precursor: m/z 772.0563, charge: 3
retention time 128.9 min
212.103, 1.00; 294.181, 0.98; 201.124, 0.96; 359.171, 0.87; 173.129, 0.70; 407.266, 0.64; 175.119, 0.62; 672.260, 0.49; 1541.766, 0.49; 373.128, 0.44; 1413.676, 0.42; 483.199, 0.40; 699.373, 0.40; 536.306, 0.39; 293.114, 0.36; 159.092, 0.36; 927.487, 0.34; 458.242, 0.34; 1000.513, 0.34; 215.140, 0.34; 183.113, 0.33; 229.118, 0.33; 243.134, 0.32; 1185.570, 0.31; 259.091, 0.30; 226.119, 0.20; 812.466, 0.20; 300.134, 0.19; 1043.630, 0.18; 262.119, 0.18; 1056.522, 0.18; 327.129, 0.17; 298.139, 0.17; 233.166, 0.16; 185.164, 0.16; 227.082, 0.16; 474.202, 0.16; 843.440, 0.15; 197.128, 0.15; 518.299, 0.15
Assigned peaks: y2 +FK 294.181, y3 +L 407.266, y4 +E 536.306, y5 +Y 699.373, y6 +L 812.466, y7 +D 927.487, y8 +E 1056.522, y9 +E 1185.570, y11 +DL 1413.676, y12 +K 1541.766, b2 +IS 201.124, y4-H2O 518.299, b2-H2O 183.113, b3-H2O 298.139, a2 173.129, internal PN 212.103, internal LE-CO 215.140, internal DL 229.118, internal LE 243.134, internal EE 259.091, internal NF 262.119, internal YE 293.114, internal DPN 327.129, internal PNF 359.171, internal PNFV 458.242, internal DPNF 474.202
Sequences that fit:
1) ISDPNFVKDLEEDLYELFK (99%)
Mods: none
Formula: C107H160N22O35
Monoisotopic mass: 2313.1416 Da
Mass error: +2.3 ppm
From protein: Phosphatidylinositol 4-kinase type 2-alpha (PI4K2A, Q9BTU6)
Protein positions: 388-406
Measured neutral mass: 2313.147 Da
Residues the ladder does not order: I1-S2, D3-V7, D9-L10, F18-K19

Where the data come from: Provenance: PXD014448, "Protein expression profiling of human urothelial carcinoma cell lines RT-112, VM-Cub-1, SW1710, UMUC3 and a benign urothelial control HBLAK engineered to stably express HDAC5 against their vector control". The sample was taken from Homo sapiens. The protease used was trypsin. Acquired on Q Exactive with HCD.